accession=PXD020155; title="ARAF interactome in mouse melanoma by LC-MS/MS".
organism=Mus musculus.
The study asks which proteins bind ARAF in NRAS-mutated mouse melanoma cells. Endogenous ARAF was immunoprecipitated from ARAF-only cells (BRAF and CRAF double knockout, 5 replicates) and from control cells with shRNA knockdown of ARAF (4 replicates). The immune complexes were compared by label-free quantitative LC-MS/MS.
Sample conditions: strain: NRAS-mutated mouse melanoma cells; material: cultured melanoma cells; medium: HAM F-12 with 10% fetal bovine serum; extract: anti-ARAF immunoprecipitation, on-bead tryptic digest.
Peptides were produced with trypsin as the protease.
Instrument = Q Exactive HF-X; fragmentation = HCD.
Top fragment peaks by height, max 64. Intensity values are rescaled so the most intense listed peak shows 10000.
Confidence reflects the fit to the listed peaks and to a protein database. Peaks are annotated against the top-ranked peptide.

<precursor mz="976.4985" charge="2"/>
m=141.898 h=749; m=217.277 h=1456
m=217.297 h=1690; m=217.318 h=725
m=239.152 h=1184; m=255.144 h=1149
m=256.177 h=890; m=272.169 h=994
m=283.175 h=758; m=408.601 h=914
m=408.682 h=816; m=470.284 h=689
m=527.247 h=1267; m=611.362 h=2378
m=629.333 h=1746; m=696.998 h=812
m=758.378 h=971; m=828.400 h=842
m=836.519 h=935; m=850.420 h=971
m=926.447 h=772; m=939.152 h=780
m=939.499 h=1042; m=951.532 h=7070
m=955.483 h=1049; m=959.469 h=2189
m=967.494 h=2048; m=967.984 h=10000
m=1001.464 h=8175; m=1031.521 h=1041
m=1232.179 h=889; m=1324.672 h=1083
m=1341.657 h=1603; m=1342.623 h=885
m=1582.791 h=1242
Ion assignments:
- y2 +PR, 272.169
- y6, 629.333
- y7 +E, 758.378
- y9 +NE, 1001.464
- y12 +PKD, 1341.657
- y15 +VAA, 1582.791
- b2 +VR, 256.177
- b6, 611.362
- b8 +PK, 836.519
- b9 +D, 951.532
- y2-NH3, 255.144
- b2-NH3, 239.152
- p-H2O++, 967.494
- p-NH3++, 967.984
Likeliest peptide: VRNVAAPKDNEESQAAPR (prob. 0.90)
Molecular formula: C80H134N28O29; Mass error: -2.4 ppm; Explained intensity: 65%; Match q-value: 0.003; Protein's organism: Mus musculus; Precursor neutral mass: 1950.982 Da; Residues the ladder does not order: V1-R2, V4-A6, P7-K8, N10-E11, S13-A16, P17-R18